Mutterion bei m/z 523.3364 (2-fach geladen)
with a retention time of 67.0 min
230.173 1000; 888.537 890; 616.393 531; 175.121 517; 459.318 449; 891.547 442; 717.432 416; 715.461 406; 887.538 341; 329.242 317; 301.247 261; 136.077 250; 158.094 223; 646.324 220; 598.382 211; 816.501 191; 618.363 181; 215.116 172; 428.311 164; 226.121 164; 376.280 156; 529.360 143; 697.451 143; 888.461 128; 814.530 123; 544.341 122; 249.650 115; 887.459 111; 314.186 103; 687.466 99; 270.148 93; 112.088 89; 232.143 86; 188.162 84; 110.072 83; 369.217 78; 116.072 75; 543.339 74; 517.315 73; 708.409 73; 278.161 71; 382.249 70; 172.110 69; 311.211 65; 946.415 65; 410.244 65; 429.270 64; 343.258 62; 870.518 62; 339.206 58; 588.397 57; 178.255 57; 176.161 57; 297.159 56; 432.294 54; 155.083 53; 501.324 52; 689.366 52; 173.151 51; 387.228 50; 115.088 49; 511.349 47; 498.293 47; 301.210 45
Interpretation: [TMT6plex]-VVTSVVGR (almost certain)
Elemental formula: C43[13C]4H85N12[15N]O13 | Source protein: Putative cell wall binding repeat 2-containing protein (Dhaf_4483, B8FWI6) | Taxon: Desulfitobacterium hafniense | Neutral mass: 1044.658 Da
Peak labels: y1+ 175.121, y2+ 232.143, y5+ 517.315, y6+ 618.363, y7+ 717.432, b1+ 329.242, b2+ 428.311, b3+ 529.360, b4+ 616.393, b5+ 715.461, b6+ 814.530, y1-NH3+ 158.094, y2-NH3+ 215.116, y3-NH3+ 314.186, b3-H2O+ 511.349, b4-H2O+ 598.382, b5-H2O+ 697.451, a1+ 301.247, a4+ 588.397, a5+ 687.466, int(VTSV) 387.228, R-NH3 immonium 112.088, cleaved tag 230.173

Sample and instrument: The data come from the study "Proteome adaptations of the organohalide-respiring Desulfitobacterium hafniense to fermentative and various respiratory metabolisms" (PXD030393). The sample under study is from Desulfitobacterium hafniense DCB-2. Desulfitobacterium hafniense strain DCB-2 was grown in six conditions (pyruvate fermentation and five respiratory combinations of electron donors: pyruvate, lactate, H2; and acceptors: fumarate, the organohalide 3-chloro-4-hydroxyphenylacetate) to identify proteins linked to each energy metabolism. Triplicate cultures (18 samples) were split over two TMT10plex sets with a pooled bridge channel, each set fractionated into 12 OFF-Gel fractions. Recorded for this sample: strain: DCB-2; material: cells; extract: OFF-Gel peptide fraction; fraction: 07. For digestion, trypsin was used. Tandem mass spectra were obtained on Orbitrap Fusion Lumos by means of HCD fragmentation.